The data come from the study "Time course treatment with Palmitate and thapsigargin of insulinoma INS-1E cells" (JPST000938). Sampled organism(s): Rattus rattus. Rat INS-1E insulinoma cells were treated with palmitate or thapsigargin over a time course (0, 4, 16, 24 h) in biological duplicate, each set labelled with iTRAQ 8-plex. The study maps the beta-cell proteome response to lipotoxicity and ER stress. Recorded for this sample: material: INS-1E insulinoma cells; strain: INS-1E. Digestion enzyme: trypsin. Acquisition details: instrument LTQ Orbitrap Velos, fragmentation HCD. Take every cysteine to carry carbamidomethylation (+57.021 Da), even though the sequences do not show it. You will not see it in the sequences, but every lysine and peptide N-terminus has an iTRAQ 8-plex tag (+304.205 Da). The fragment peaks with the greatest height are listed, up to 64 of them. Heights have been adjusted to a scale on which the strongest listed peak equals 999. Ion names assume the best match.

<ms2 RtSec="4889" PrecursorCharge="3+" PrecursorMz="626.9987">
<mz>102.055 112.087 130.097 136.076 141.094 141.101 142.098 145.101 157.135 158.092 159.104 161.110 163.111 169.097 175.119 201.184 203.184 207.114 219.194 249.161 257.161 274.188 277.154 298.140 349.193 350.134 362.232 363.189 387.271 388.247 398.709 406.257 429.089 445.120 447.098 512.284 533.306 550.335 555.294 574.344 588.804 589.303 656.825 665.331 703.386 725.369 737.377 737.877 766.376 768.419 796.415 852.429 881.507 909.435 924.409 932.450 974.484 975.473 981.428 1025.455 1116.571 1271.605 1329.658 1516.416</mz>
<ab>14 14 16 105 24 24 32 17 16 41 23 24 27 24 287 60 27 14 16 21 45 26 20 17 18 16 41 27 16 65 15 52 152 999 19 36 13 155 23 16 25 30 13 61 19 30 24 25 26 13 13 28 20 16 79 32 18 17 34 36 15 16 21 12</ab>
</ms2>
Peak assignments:
- y1+ +R, 175.119
- y2+ +V, 274.188
- y3+ +I, 387.271
- y4+ +Y, 550.335
- y13++, 737.377
- b1+ +T, 406.257
- b3+ +PA, 574.344
- b4+ +E[Cation:Na], 725.369
- b5+ +A, 796.415
- b10+, 1329.658
- y1-NH3+, 158.092
- y2-NH3+, 257.161
- y4-NH3+, 533.306
- a5+, 768.419
- internal-SFD, 350.134
- imm R-NH3, 112.087
- imm Y, 136.076
- y13++ iso1, 737.877
Candidate: TPAEALASFDYIVR plus a sodium ion in place of a proton (+21.982 Da), site not determined (prob. 0.90)